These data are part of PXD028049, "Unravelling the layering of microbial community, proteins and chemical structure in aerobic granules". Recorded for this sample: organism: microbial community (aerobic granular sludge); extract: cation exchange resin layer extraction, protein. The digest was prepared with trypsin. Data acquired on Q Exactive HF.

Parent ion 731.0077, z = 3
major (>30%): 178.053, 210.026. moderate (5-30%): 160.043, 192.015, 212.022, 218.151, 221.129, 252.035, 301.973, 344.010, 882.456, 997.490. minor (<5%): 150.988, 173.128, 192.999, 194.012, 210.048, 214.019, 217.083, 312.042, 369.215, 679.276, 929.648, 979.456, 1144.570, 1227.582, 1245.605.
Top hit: AASEGSDGASLTFN[Deamidated]GTEYTIAK [60%]
Peak annotations:
218.15 → y2
882.46 → y8
997.49 → y9
1245.61 → y11